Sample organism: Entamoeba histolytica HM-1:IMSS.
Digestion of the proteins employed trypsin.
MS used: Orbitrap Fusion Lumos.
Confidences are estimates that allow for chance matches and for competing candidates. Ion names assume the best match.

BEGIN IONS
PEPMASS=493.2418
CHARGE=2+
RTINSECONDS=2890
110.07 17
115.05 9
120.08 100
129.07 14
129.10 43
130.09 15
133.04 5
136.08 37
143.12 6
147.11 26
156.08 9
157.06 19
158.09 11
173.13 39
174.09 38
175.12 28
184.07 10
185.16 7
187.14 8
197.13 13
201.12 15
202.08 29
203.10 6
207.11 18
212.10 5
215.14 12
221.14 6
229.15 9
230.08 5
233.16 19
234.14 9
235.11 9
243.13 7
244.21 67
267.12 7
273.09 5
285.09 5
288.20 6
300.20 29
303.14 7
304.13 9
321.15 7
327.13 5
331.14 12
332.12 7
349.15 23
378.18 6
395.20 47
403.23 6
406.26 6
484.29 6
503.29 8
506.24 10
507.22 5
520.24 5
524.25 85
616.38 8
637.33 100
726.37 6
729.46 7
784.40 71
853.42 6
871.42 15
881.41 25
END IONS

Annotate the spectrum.
175.12: y1 +R, 395.20: y3 +GY, 524.25: y4 +E, 637.33: y5 +I, 784.40: y6 +F, 871.42: y7 +S, 202.08: b2 +NS, 349.15: b3 +F, 158.09: y1-NH3, 378.18: y3-NH3, 506.24: y4-H2O, 507.22: y4-NH3, 853.42: y7-H2O, 184.07: b2-H2O, 331.14: b3-H2O, 332.12: b3-NH3, 174.09: a2, 321.15: a3, 207.11: internal SF-CO, 215.14: internal IE-CO, 235.11: internal SF, 243.13: internal IE, 120.08: immonium F, 136.08: immonium Y

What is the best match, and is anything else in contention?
{"NSFIEGYR": "99%"}

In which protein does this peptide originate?
Queuosine 5'-phosphate N-glycosylase/hydrolase (EHI_098190, C4LXA2), residues 271 to 278.

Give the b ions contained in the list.
b2 and b3.

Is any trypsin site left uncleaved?
Zero.